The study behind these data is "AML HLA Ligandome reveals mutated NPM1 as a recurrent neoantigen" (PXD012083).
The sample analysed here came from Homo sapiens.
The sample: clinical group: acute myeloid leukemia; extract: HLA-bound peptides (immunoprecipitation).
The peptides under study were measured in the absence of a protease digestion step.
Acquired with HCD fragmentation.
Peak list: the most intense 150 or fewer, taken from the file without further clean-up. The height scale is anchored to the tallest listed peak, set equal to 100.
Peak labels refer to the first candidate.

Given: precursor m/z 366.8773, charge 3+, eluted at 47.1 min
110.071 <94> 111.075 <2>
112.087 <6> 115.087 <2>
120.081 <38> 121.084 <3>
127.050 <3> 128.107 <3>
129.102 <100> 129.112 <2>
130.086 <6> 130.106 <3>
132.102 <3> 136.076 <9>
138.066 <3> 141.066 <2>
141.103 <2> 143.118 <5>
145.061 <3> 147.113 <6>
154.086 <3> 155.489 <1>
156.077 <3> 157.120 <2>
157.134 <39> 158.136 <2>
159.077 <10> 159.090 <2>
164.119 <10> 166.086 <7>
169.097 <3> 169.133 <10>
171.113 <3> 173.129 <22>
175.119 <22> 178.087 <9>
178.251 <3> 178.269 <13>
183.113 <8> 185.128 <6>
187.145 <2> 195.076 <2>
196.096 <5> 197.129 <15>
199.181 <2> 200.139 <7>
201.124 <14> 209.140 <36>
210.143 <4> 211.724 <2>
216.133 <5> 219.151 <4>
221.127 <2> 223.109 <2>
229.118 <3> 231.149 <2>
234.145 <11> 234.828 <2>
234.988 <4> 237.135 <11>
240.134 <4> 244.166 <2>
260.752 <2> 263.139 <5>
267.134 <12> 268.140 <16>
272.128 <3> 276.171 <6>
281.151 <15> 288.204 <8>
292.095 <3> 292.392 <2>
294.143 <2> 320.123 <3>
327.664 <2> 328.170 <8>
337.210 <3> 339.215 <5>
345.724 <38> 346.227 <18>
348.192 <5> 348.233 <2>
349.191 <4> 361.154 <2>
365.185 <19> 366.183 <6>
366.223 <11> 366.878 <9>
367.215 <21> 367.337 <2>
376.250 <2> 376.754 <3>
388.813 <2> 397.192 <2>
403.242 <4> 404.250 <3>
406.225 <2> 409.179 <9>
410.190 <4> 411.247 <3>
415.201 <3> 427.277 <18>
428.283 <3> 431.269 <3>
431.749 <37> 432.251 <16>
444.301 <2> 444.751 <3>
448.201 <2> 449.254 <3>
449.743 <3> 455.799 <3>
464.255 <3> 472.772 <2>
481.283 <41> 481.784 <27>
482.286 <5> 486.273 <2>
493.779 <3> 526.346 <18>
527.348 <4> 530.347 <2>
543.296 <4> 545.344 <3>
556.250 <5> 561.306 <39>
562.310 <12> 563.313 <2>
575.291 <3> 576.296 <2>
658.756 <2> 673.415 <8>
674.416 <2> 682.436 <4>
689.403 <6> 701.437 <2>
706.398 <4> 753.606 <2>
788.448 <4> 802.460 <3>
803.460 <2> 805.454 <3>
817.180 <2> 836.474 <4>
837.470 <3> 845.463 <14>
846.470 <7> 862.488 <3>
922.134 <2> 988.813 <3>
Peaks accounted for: immonium H = 110.071, y8 2+ = 481.283, y5 2+ = 345.724, immonium F = 120.081, y7 2+ = 431.749, a2 = 209.140, y8 2+ M+1 = 481.784, y1 = 175.119, y4-NH3 = 526.346, y5 2+ M+1 = 346.227, y3-NH3 = 427.277, y7 2+ M+1 = 432.251, y7-NH3 = 845.463, b2 = 237.135, precursor 3+ = 366.878, b4 = 409.179, y5-NH3 = 673.415, y2 = 288.204, y7-NH3 M+1 = 846.470, immonium R-NH3 = 112.087, b5 = 556.250, y8 2+ M+2 = 482.286, y6-NH3 = 788.448, y4-NH3 M+1 = 527.348, a2 M+1 = 210.143, y6 2+ = 403.242, internal GDF = 320.123, y3-NH3 M+1 = 428.283, immonium F M+1 = 121.084, y7 = 862.488, y5-NH3 2+ = 337.210, immonium H M+1 = 111.075, y8-NH3 2+ = 472.772, y3 = 444.301, y5-NH3 M+1 = 674.416
Peptide call: HVGDFVRLR (confidence 0.99)
Calculated monoisotopic mass: 1097.6094 Da
Precursor mass error: +0.6 ppm
Matched intensity: 42%
Cleavages seen: 8 of 8
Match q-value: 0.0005
Source protein: Phospholipid-transporting ATPase VA (ATP10A, O60312)
Taxon: Homo sapiens
Order not shown by the fragments: none